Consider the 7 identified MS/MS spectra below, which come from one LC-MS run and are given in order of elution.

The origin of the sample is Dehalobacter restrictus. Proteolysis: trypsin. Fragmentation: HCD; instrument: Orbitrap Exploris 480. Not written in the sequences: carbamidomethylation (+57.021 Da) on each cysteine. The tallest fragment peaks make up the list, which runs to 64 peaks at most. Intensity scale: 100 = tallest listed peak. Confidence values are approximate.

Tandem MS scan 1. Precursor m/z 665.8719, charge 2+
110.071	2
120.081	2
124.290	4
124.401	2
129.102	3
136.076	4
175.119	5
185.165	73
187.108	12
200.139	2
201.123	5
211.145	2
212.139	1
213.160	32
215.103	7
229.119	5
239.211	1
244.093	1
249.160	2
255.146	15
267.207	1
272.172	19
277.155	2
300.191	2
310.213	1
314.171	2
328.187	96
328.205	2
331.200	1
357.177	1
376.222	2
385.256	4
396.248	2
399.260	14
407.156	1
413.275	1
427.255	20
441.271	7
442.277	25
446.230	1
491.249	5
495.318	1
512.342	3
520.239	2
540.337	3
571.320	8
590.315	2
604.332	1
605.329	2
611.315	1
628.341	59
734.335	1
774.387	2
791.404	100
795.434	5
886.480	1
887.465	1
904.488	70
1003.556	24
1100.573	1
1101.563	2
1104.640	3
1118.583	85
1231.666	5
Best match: VIDVLYGEGLPR
Match confidence: almost certain, 99%
Modifications: none; Chemical formula: C61H99N15O18; Matched intensity: 94%; Measured neutral mass: 1329.729 Da
Labelled peaks:
110.071	2	unknown
120.081	2	unknown
124.290	4	unknown
124.401	2	unknown
129.102	3	unknown
136.076	4	immonium Y
175.119	5	y(1)
185.165	73	a(2)
187.108	12	int. DV-CO
200.139	2	unknown
201.123	5	int. ID-CO
211.145	2	int. LP
212.139	1	unknown
213.160	32	b(2)
215.103	7	int. DV
229.119	5	int. ID
239.211	1	unknown
244.093	1	int. GEG
249.160	2	int. LY-CO
255.146	15	y(2)-NH3
267.207	1	unknown
272.172	19	y(2)
277.155	2	int. LY
300.191	2	a(3)
310.213	1	unknown
314.171	2	unknown
328.187	96	b(3)
328.205	2	unknown
331.200	1	unknown
357.177	1	int. GEGL
376.222	2	int. VLY
385.256	4	y(3)
396.248	2	unknown
399.260	14	a(4)
407.156	1	int. YGEG
413.275	1	unknown
427.255	20	b(4)
441.271	7	int. IDVL
442.277	25	y(4)
446.230	1	unknown
491.249	5	int. DVLY
495.318	1	unknown
512.342	3	a(5)
520.239	2	unknown
540.337	3	b(5)
571.320	8	y(5)
590.315	2	unknown
604.332	1	unknown
605.329	2	unknown
611.315	1	y(6)-NH3
628.341	59	y(6)
734.335	1	unknown
774.387	2	unknown
791.404	100	y(7)
795.434	5	unknown
886.480	1	y(8)-H2O
887.465	1	y(8)-NH3
904.488	70	y(8)
1003.556	24	y(9)
1100.573	1	y(10)-H2O
1101.563	2	y(10)-NH3
1104.640	3	unknown
1118.583	85	y(10)
1231.666	5	y(11)

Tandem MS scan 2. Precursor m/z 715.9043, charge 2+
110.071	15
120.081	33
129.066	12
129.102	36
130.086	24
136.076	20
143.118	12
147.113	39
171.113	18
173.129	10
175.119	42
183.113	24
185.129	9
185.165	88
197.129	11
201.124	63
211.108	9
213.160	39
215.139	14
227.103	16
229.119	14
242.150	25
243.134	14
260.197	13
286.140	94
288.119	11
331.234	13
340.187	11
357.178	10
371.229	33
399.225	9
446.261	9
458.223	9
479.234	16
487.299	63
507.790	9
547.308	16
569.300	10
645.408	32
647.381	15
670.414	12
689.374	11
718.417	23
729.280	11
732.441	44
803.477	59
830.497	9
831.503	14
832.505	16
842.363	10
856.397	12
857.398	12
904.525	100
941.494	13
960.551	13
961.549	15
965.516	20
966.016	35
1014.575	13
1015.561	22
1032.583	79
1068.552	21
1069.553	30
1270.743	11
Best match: LGDIQTASPIFLR
Match confidence: almost certain, 99%
Modifications: none; Chemical formula: C65H107N17O19; Matched intensity: 39%; Measured neutral mass: 1429.794 Da
Labelled peaks:
110.071	15	unknown
120.081	33	immonium F
129.066	12	unknown
129.102	36	unknown
130.086	24	unknown
136.076	20	unknown
143.118	12	a(2)
147.113	39	unknown
171.113	18	b(2)
173.129	10	unknown
175.119	42	y(1)
183.113	24	unknown
185.129	9	unknown
185.165	88	unknown
197.129	11	unknown
201.124	63	unknown
211.108	9	unknown
213.160	39	unknown
215.139	14	unknown
227.103	16	unknown
229.119	14	unknown
242.150	25	unknown
243.134	14	unknown
260.197	13	unknown
286.140	94	b(3)
288.119	11	unknown
331.234	13	unknown
340.187	11	unknown
357.178	10	int. DIQ
371.229	33	a(4)
399.225	9	b(4)
446.261	9	unknown
458.223	9	int. DIQT
479.234	16	unknown
487.299	63	unknown
507.790	9	y(9)-H2O++
547.308	16	unknown
569.300	10	unknown
645.408	32	y(5)
647.381	15	unknown
670.414	12	unknown
689.374	11	unknown
718.417	23	unknown
729.280	11	unknown
732.441	44	y(6)
803.477	59	y(7)
830.497	9	unknown
831.503	14	unknown
832.505	16	unknown
842.363	10	unknown
856.397	12	unknown
857.398	12	unknown
904.525	100	y(8)
941.494	13	unknown
960.551	13	unknown
961.549	15	unknown
965.516	20	unknown
966.016	35	unknown
1014.575	13	y(9)-H2O
1015.561	22	y(9)-NH3
1032.583	79	y(9)
1068.552	21	unknown
1069.553	30	unknown
1270.743	11	unknown

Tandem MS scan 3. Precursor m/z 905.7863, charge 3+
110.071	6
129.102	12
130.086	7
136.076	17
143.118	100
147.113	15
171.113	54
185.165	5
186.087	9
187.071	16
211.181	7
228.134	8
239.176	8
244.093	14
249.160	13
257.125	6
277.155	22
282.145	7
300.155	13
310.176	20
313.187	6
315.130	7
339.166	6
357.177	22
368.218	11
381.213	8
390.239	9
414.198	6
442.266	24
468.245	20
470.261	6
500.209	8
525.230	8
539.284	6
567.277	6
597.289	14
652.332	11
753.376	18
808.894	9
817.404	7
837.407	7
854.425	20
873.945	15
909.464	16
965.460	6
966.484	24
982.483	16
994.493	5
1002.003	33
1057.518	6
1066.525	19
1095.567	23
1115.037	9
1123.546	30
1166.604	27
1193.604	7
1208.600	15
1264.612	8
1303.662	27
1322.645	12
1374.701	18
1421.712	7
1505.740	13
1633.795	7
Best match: GLEGLNEANALQMAHALQTGVESAYK
Match confidence: almost certain, 99%
Modifications: none; Chemical formula: C116H187N33O40S; Matched intensity: 86%; Measured neutral mass: 2714.337 Da
Labelled peaks:
110.071	6	immonium H
129.102	12	y(1)-H2O
130.086	7	y(1)-NH3
136.076	17	immonium Y
143.118	100	a(2)
147.113	15	y(1)
171.113	54	b(2)
185.165	5	unknown
186.087	9	int. AN
187.071	16	int. EG
211.181	7	unknown
228.134	8	int. LN
239.176	8	unknown
244.093	14	int. NE
249.160	13	unknown
257.125	6	int. ANA
277.155	22	unknown
282.145	7	b(3)-H2O
300.155	13	b(3)
310.176	20	y(2)
313.187	6	int. ALQ
315.130	7	int. NEA
339.166	6	b(4)-H2O
357.177	22	b(4)
368.218	11	unknown
381.213	8	y(3)
390.239	9	unknown
414.198	6	int. EGLN
442.266	24	a(5)
468.245	20	y(4)
470.261	6	b(5)
500.209	8	unknown
525.230	8	unknown
539.284	6	y(10)-H2O++
567.277	6	b(6)-NH3
597.289	14	y(5)
652.332	11	y(12)++
753.376	18	y(7)
808.894	9	y(15)-NH3++
817.404	7	y(15)++
837.407	7	unknown
854.425	20	y(8)
873.945	15	y(16)++
909.464	16	y(17)++
965.460	6	y(9)-NH3
966.484	24	y(18)++
982.483	16	y(9)
994.493	5	unknown
1002.003	33	y(19)++
1057.518	6	y(20)-H2O++
1066.525	19	y(20)++
1095.567	23	y(10)
1115.037	9	y(21)-NH3++
1123.546	30	y(21)++
1166.604	27	y(11)
1193.604	7	unknown
1208.600	15	y(23)++
1264.612	8	y(24)-NH3++
1303.662	27	y(12)
1322.645	12	unknown
1374.701	18	y(13)
1421.712	7	unknown
1505.740	13	y(14)
1633.795	7	y(15)

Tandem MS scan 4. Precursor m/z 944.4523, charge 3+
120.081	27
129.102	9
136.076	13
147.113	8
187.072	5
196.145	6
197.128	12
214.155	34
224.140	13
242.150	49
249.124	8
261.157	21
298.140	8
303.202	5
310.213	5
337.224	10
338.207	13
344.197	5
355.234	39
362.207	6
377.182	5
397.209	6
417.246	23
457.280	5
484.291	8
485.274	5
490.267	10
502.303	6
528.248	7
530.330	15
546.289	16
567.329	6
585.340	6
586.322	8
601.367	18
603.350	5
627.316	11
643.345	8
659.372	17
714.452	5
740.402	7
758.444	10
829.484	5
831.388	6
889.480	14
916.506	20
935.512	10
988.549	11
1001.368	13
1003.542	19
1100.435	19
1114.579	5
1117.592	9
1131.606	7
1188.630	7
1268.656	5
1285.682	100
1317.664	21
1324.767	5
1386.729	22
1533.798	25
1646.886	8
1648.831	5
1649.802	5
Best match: YGFDADTCAVLTSIGEQSSDIALGVNK
Match confidence: almost certain, 99%
Modifications: only the fixed ones; Chemical formula: C121H191N31O45S; Matched intensity: 40%; Measured neutral mass: 2830.335 Da
Labelled peaks:
120.081	27	immonium F
129.102	9	y(1)-H2O
136.076	13	immonium Y
147.113	8	y(1)
187.072	5	unknown
196.145	6	unknown
197.128	12	unknown
214.155	34	unknown
224.140	13	unknown
242.150	49	int. ALG
249.124	8	unknown
261.157	21	y(2)
298.140	8	unknown
303.202	5	unknown
310.213	5	unknown
337.224	10	unknown
338.207	13	unknown
344.197	5	unknown
355.234	39	int. IALG
362.207	6	unknown
377.182	5	unknown
397.209	6	unknown
417.246	23	y(4)
457.280	5	unknown
484.291	8	unknown
485.274	5	unknown
490.267	10	unknown
502.303	6	unknown
528.248	7	unknown
530.330	15	y(5)
546.289	16	unknown
567.329	6	unknown
585.340	6	unknown
586.322	8	unknown
601.367	18	y(6)
603.350	5	unknown
627.316	11	unknown
643.345	8	unknown
659.372	17	unknown
714.452	5	y(7)
740.402	7	unknown
758.444	10	unknown
829.484	5	y(8)
831.388	6	unknown
889.480	14	unknown
916.506	20	y(9)
935.512	10	unknown
988.549	11	unknown
1001.368	13	b(9)
1003.542	19	y(10)
1100.435	19	b(10)
1114.579	5	y(11)-NH3
1117.592	9	unknown
1131.606	7	y(11)
1188.630	7	unknown
1268.656	5	unknown
1285.682	100	unknown
1317.664	21	y(13)
1324.767	5	unknown
1386.729	22	unknown
1533.798	25	unknown
1646.886	8	unknown
1648.831	5	unknown
1649.802	5	unknown

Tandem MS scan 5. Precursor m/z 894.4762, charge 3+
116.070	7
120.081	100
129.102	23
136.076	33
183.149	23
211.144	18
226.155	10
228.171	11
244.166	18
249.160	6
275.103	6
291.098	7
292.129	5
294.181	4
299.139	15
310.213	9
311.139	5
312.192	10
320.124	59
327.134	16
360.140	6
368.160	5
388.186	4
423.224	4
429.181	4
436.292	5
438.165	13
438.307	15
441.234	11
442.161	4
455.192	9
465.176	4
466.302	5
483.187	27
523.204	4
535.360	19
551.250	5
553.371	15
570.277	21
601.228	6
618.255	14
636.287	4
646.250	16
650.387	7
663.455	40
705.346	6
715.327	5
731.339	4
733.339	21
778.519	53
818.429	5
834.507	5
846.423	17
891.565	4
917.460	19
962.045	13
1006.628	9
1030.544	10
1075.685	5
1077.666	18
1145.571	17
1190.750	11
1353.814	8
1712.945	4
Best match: DGFYYIPITEEYLALDPKPIVKP
Match confidence: almost certain, 99%
Modifications: none; Chemical formula: C130H193N25O36; Matched intensity: 78%; Measured neutral mass: 2680.407 Da
Labelled peaks:
116.070	7	y(1)
120.081	100	immonium F
129.102	23	unknown
136.076	33	immonium Y
183.149	23	int. IP-CO
211.144	18	int. IP
226.155	10	y(2)-H2O
228.171	11	int. VK
244.166	18	y(2)
249.160	6	unknown
275.103	6	unknown
291.098	7	unknown
292.129	5	a(3)
294.181	4	int. PIT-H2O
299.139	15	int. YY-CO
310.213	9	int. PIV
311.139	5	int. FY
312.192	10	int. PIT
320.124	59	b(3)
327.134	16	int. YY
360.140	6	int. TEE
368.160	5	int. GFY
388.186	4	unknown
423.224	4	unknown
429.181	4	unknown
436.292	5	int. PKPI
438.165	13	unknown
438.307	15	y(4)-H2O
441.234	11	int. PITE
442.161	4	unknown
455.192	9	a(4)
465.176	4	b(4)-H2O
466.302	5	unknown
483.187	27	b(4)
523.204	4	int. TEEY
535.360	19	int. PKPIV
551.250	5	unknown
553.371	15	y(5)
570.277	21	int. PITEE
601.228	6	unknown
618.255	14	a(5)
636.287	4	unknown
646.250	16	b(5)
650.387	7	unknown
663.455	40	int. PKPIVK
705.346	6	unknown
715.327	5	unknown
731.339	4	unknown
733.339	21	int. PITEEY
778.519	53	y(7)
818.429	5	unknown
834.507	5	unknown
846.423	17	unknown
891.565	4	unknown
917.460	19	unknown
962.045	13	y(17)++
1006.628	9	y(9)
1030.544	10	unknown
1075.685	5	unknown
1077.666	18	y(10)
1145.571	17	unknown
1190.750	11	y(11)
1353.814	8	y(12)
1712.945	4	y(15)

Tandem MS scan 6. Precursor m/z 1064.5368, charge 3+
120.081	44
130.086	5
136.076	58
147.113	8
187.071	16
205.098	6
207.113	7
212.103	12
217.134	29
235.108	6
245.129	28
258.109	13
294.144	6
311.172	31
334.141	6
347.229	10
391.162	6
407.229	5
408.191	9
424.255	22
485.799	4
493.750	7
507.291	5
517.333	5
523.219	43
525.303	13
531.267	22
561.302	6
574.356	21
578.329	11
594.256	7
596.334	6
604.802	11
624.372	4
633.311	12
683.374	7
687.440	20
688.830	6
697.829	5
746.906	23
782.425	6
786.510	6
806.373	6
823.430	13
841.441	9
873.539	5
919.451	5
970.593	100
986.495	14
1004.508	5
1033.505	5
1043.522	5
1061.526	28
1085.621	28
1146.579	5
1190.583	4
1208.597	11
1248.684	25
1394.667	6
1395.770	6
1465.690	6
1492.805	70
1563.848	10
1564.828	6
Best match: NPVITASGTYGFGEAYAPFYDPSVLGGITVK
Match confidence: almost certain, 98%
Modifications: none; Chemical formula: C149H219N33O45; Matched intensity: 88%; Measured neutral mass: 3190.589 Da
Labelled peaks:
120.081	44	immonium F
130.086	5	y(1)-NH3
136.076	58	immonium Y
147.113	8	y(1)
187.071	16	int. GE
205.098	6	int. GF
207.113	7	int. AY-CO
212.103	12	b(2)
217.134	29	int. PF-CO
235.108	6	int. AY
245.129	28	int. PF
258.109	13	int. GEA
294.144	6	b(3)-NH3
311.172	31	b(3)
334.141	6	int. FGE
347.229	10	y(3)
391.162	6	int. GFGE
407.229	5	b(4)-NH3
408.191	9	int. PFY
424.255	22	b(4)
485.799	4	y(10)++
493.750	7	unknown
507.291	5	b(5)-H2O
517.333	5	y(5)
523.219	43	int. PFYD
525.303	13	b(5)
531.267	22	unknown
561.302	6	unknown
574.356	21	y(6)
578.329	11	b(6)-H2O
594.256	7	unknown
596.334	6	b(6)
604.802	11	unknown
624.372	4	unknown
633.311	12	unknown
683.374	7	b(7)
687.440	20	y(7)
688.830	6	unknown
697.829	5	unknown
746.906	23	y(14)++
782.425	6	y(15)++
786.510	6	y(8)
806.373	6	unknown
823.430	13	b(9)-H2O
841.441	9	b(9)
873.539	5	y(9)
919.451	5	unknown
970.593	100	y(10)
986.495	14	b(10)-H2O
1004.508	5	b(10)
1033.505	5	unknown
1043.522	5	b(11)-H2O
1061.526	28	b(11)
1085.621	28	y(11)
1146.579	5	unknown
1190.583	4	b(12)-H2O
1208.597	11	b(12)
1248.684	25	y(12)
1394.667	6	b(14)
1395.770	6	unknown
1465.690	6	b(15)
1492.805	70	y(14)
1563.848	10	y(15)
1564.828	6	unknown

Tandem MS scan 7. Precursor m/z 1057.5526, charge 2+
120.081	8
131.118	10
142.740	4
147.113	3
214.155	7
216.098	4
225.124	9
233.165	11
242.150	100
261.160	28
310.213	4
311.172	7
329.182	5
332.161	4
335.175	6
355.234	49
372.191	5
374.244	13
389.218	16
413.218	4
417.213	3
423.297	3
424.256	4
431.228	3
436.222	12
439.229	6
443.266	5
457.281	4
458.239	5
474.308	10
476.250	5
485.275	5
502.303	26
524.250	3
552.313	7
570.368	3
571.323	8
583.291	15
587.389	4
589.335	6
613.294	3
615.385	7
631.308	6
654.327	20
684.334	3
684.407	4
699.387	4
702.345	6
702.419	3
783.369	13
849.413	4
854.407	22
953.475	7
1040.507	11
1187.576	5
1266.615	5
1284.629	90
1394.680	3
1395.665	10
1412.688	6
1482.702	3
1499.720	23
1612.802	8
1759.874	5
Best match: IQIFLSQPFSVAEAFTGMK
Match confidence: almost certain, 99%
Modifications: none; Chemical formula: C99H152N22O27S; Matched intensity: 85%; Measured neutral mass: 2113.091 Da
Labelled peaks:
120.081	8	immonium F
131.118	10	unknown
142.740	4	unknown
147.113	3	y(1)
214.155	7	a(2)
216.098	4	int. SQ
225.124	9	b(2)-NH3
233.165	11	int. IF-CO
242.150	100	b(2)
261.160	28	int. IF
310.213	4	unknown
311.172	7	int. LSQ-H2O
329.182	5	int. LSQ
332.161	4	int. PFS
335.175	6	y(3)
355.234	49	b(3)
372.191	5	unknown
374.244	13	int. IFL
389.218	16	int. QIF
413.218	4	unknown
417.213	3	unknown
423.297	3	unknown
424.256	4	unknown
431.228	3	int. PFSV
436.222	12	y(4)
439.229	6	unknown
443.266	5	unknown
457.281	4	unknown
458.239	5	unknown
474.308	10	a(4)
476.250	5	int. FLSQ
485.275	5	b(4)-NH3
502.303	26	b(4)
524.250	3	unknown
552.313	7	unknown
570.368	3	unknown
571.323	8	unknown
583.291	15	y(5)
587.389	4	a(5)
589.335	6	unknown
613.294	3	unknown
615.385	7	b(5)
631.308	6	int. PFSVAE
654.327	20	y(6)
684.334	3	unknown
684.407	4	b(6)-H2O
699.387	4	unknown
702.345	6	unknown
702.419	3	b(6)
783.369	13	y(7)
849.413	4	unknown
854.407	22	y(8)
953.475	7	y(9)
1040.507	11	y(10)
1187.576	5	y(11)
1266.615	5	y(12)-H2O
1284.629	90	y(12)
1394.680	3	y(13)-H2O
1395.665	10	y(13)-NH3
1412.688	6	y(13)
1482.702	3	y(14)-NH3
1499.720	23	y(14)
1612.802	8	y(15)
1759.874	5	y(16)